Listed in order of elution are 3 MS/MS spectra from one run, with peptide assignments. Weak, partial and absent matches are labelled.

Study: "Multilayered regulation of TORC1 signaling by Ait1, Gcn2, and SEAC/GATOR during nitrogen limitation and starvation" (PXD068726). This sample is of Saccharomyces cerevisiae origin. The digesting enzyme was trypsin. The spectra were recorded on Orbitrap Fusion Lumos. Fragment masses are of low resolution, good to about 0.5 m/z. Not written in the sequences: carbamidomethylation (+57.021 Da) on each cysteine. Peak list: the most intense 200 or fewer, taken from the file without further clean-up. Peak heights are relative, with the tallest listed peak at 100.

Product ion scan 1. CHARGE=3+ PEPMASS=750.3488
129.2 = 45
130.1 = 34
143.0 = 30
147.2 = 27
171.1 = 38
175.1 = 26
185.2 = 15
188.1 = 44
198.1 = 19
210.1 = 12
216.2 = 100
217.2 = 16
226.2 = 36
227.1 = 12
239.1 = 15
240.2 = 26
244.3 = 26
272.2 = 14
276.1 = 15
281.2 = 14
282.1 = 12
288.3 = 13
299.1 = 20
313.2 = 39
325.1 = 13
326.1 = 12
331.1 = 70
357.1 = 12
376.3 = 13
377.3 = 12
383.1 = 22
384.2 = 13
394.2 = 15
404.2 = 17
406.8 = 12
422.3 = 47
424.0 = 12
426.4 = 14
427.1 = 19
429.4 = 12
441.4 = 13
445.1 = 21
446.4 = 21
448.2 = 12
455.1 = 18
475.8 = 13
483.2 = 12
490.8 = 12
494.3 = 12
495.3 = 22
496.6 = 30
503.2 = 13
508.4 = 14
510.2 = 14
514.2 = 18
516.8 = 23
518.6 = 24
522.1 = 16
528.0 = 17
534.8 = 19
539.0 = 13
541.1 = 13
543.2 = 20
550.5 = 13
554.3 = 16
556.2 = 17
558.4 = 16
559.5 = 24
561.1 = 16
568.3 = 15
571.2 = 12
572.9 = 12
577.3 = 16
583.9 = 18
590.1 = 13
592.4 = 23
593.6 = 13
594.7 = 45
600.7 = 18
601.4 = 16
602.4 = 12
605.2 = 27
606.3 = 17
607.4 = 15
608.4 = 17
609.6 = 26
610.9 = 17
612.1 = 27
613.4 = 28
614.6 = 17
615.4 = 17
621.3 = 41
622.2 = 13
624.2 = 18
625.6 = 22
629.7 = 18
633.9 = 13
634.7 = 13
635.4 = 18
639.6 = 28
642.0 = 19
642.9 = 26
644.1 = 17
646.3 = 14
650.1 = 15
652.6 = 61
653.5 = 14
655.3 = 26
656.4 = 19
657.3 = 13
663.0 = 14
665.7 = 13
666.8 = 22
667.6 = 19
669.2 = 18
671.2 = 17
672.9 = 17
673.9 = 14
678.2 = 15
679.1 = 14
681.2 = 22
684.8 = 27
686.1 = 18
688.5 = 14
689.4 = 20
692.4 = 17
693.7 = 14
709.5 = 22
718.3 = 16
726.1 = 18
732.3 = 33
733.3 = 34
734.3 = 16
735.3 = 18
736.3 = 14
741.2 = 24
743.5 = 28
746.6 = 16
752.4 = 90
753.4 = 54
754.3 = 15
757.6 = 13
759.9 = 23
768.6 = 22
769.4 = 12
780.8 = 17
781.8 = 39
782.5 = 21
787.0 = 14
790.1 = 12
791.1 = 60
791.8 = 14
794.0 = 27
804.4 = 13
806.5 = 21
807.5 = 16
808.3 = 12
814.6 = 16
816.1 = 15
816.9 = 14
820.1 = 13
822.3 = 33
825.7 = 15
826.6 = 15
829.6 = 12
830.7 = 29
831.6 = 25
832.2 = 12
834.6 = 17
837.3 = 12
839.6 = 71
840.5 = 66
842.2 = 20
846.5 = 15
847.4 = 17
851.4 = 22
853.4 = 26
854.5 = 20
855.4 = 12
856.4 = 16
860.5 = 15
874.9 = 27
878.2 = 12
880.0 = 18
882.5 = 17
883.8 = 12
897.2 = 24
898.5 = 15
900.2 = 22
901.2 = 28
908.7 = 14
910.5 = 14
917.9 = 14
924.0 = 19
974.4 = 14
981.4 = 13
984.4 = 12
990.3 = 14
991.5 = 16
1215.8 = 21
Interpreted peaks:
  147.2 y1
  331.1 y3
  558.4 y5
  655.3 y6
  752.4 y7
  1215.8 y11
  608.4 y11++
  791.1 y14++
  839.6 y15++
  216.2 b2
  404.2 b4
  571.2 b5
  129.2 y1-H2O
  188.1 a2
  853.4 y8 or b16-H3PO4++
  753.4 y7 13C
Top candidate: NTTSS(+79.97)PPTS(+79.97)PKHTPPLNPSK selected as M+1 - speculative; else NTTSSPPT(+79.97)S(+79.97)PKHTPPLNPSK selected as M+1 - speculative; else NTT(+79.97)SSPPTS(+79.97)PKHTPPLNPSK selected as M+1 - speculative; else NT(+79.97)TSSPPTS(+79.97)PKHTPPLNPSK selected as M+1 - speculative
Observed mass: 2248.025 Da (M+1 peak)

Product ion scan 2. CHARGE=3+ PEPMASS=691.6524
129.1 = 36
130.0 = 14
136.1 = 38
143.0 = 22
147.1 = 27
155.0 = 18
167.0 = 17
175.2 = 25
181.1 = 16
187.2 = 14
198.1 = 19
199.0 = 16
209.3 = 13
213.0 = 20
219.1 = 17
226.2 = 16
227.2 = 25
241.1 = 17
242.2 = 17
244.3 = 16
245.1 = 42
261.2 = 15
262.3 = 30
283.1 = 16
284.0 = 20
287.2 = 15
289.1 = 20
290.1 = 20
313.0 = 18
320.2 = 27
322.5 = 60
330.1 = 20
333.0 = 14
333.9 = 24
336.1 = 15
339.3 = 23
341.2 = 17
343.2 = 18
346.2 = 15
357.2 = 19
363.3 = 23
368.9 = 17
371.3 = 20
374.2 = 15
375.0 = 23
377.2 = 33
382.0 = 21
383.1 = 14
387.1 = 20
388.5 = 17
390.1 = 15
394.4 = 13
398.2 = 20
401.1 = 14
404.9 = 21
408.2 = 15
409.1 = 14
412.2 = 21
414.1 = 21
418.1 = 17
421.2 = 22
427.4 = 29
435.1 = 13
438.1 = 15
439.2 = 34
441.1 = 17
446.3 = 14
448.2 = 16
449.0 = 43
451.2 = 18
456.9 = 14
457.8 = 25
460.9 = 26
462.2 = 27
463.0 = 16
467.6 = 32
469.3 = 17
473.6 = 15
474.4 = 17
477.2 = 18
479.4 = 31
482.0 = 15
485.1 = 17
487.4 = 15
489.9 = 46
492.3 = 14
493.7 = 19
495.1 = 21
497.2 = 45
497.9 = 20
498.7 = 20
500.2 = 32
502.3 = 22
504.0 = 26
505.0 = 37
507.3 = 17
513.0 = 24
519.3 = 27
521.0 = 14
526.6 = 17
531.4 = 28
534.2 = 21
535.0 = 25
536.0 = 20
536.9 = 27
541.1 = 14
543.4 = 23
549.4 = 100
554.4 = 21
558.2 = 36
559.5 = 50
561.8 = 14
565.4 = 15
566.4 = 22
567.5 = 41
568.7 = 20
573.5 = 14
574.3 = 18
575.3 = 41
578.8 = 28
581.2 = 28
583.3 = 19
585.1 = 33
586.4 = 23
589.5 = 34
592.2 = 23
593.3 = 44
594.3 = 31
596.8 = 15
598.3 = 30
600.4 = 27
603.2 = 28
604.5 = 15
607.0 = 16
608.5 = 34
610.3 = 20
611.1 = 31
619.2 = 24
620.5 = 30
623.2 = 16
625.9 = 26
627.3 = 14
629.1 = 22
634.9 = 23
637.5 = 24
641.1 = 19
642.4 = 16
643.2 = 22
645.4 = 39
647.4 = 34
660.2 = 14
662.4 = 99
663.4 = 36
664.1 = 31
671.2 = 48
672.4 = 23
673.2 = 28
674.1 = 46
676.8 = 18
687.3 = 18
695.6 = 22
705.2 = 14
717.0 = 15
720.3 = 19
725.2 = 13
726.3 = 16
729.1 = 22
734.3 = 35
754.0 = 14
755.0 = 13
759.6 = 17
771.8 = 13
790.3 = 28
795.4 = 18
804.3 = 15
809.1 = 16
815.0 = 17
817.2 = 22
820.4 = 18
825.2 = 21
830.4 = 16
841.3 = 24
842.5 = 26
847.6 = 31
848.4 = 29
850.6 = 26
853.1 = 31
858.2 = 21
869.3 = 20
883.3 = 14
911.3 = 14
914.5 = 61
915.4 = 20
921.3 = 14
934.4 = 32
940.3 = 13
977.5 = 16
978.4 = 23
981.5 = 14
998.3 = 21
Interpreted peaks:
  175.2 y1
  462.2 y4
  549.4 y5
  662.4 y6
  847.6 y8
  934.4 y9
  467.6 y9++
  136.1 b2++
  558.2 b5-H3PO4
  245.1 b4++ or y2-NH3
  663.4 y6 13C
Top candidate: NRAFS(+79.97)ITS(+79.97)TSGQLSSLSR selected as M+1 - speculative; else NRAFSIT(+79.97)S(+79.97)TSGQLSSLSR selected as M+1 - speculative; else NRAFS(+79.97)IT(+79.97)STSGQLSSLSR selected as M+1 - speculative
Species: Saccharomyces cerevisiae
Observed mass: 2071.935 Da (M+1 peak)

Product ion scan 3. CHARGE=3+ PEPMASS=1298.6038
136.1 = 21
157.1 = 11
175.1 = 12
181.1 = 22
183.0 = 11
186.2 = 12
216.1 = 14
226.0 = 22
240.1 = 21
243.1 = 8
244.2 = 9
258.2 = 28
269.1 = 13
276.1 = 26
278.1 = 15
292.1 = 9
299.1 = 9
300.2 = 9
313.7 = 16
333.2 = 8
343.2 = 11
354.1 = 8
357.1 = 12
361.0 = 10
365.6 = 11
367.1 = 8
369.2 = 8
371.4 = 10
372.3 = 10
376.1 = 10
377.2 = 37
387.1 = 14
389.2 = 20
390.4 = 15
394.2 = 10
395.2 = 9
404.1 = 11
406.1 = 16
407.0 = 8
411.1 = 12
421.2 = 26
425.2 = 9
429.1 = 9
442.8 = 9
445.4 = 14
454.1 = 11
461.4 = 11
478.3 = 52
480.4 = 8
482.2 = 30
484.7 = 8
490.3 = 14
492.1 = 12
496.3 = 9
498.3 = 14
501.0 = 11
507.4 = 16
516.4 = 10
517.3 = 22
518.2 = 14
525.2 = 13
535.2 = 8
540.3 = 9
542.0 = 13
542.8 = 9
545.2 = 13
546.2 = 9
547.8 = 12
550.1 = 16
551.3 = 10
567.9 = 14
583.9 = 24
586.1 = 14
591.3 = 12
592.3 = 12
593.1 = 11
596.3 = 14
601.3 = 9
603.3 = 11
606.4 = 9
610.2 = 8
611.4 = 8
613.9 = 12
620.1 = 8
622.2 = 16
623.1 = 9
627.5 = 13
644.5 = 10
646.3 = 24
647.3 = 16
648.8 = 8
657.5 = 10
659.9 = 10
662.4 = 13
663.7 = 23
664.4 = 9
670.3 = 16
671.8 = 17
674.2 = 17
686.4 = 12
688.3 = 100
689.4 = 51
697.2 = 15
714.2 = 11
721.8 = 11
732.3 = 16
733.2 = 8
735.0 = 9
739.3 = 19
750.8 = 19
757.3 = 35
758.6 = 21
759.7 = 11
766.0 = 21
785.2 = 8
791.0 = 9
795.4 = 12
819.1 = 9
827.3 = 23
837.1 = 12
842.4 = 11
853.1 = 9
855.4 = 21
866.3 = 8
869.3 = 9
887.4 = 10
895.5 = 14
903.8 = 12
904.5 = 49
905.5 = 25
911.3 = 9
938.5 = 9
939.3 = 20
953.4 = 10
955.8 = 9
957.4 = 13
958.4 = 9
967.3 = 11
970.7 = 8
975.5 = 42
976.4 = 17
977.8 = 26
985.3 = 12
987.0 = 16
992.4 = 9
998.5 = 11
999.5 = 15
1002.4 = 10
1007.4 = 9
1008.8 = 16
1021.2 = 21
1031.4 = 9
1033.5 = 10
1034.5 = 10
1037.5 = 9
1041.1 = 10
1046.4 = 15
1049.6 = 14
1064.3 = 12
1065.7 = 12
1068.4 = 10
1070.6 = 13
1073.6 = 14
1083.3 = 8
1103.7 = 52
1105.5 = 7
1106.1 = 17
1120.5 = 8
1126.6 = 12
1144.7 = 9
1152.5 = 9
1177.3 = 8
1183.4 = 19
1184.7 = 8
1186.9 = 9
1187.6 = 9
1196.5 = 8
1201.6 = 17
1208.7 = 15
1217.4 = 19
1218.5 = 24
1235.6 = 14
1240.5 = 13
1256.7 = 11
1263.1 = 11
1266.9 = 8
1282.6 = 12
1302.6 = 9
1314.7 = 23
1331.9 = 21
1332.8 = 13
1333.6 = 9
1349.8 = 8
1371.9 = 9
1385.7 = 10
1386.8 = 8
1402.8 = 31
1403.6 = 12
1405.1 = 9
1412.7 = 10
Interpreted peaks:
  175.1 y1
  276.1 y2
  377.2 y3
  478.3 y4
  591.3 y5
  688.3 y6
  855.4 y7
  1002.4 y8
  1073.6 y9
  1201.6 y11
  1235.6 y23++
  535.2 b4
  1034.5 b9
  757.3 y7-H3PO4
  904.5 y8-H3PO4
  975.5 y9-H3PO4
  1103.7 y11-H3PO4
  1402.8 y14-H3PO4
  216.1 a2
  136.1 Imm-Y
  689.4 y6 13C
  905.5 y8-H3PO4 13C
  976.4 y9-H3PO4 13C
  1403.6 y14-H3PO4 13C
Top candidate: ENYQELGSLQSSSQTQLENANAANNGAAFS(+79.97)PLTTTR selected as M+1 - good
Species: Saccharomyces cerevisiae
Observed mass: 3892.790 Da (M+1 peak)